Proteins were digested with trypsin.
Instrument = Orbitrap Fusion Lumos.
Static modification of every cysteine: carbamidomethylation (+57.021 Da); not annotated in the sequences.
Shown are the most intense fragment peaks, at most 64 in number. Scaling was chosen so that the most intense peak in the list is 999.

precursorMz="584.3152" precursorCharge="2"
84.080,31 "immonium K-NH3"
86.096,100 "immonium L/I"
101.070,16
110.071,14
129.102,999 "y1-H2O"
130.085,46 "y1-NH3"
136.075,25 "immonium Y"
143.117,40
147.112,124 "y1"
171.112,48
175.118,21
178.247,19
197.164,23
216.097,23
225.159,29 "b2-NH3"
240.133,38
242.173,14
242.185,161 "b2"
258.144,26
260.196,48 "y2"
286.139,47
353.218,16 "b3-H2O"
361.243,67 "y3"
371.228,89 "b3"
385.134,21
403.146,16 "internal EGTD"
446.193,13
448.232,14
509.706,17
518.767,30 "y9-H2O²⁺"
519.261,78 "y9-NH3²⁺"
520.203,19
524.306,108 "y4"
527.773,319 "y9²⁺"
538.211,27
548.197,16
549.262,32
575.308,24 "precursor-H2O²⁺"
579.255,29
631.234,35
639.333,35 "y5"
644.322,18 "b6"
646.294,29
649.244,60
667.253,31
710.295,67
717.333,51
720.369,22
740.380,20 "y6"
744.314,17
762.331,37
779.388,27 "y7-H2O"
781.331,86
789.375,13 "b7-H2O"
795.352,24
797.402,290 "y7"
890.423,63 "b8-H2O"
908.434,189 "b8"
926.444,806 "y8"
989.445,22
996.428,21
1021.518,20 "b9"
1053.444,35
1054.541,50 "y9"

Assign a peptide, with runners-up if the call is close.
LKEGTDYTIK (0.99)
Looks chimeric with: IGSQAM(ox)DAMAR (2+), giving 171.112 b2 | 175.118 y1 | 258.144 b3 | 448.232 y4 | 710.295 y6 | 781.331 y7 | 1053.444 y10